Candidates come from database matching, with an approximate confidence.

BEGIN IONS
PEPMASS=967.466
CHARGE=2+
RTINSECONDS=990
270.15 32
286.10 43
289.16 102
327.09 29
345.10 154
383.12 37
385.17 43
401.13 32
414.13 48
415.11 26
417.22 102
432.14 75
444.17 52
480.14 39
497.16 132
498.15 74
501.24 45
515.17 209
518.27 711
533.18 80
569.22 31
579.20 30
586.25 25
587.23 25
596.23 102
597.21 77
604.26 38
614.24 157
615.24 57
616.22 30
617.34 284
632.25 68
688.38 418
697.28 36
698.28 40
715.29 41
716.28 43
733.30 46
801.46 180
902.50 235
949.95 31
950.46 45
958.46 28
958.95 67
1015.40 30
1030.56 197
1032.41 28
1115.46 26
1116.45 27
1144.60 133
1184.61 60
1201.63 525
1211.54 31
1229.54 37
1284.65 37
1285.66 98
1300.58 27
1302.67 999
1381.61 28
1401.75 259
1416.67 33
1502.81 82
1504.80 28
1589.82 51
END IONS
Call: NDDSTVTGNQTLAVTQNR
Match confidence: confident, 99%
Elemental formula: C76H128N26O33 | Intensity explained: 83% | Bonds covered: 14 of 17 | Source protein: Rhs element Vgr family protein (MXAN_4800, Q1D312) | Protein positions: 552-569 | Precursor neutral mass: 1932.917 Da | Order not shown by the fragments: N1-D3, N17-R18
Peak identities: y12 1302.67, y4 518.27, y11 1201.63, y6 688.38, y5 617.34, y13 1401.75, y8 902.50, b5-H2O 515.17, y9 1030.56, y7 801.46, b6-H2O 614.24, b3 345.10, y10 1144.60, y2 289.16, y3 417.22, y12-NH3 1285.66, y14 1502.81, b5 533.18, b4 432.14, b6 632.25, prec-NH3(2+) 958.95, y11-NH3 1184.61, y15 1589.82, b4-H2O 414.13, b7 733.30, y4-NH3 501.24, b7-H2O 715.29, a6 604.26, y12-H2O 1284.65, b14 1416.67, b10-NH3 1015.40, b3-H2O 327.09, b10 1032.41, prec-H2O(2+) 958.46, b11-NH3 1116.45, b11-H2O 1115.46, b4-NH3 415.11

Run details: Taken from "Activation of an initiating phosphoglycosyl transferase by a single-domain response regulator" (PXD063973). Derived from Myxococcus xanthus DK 1622. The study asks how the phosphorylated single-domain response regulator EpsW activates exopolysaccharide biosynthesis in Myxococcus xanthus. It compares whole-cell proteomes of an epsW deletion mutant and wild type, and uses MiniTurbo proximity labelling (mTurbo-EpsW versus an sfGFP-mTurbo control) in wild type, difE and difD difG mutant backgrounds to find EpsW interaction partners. Recorded for this sample: strain: DK1622 background; material: cells. Peptides were generated by digestion with trypsin. Acquired on Orbitrap Exploris 480 with HCD.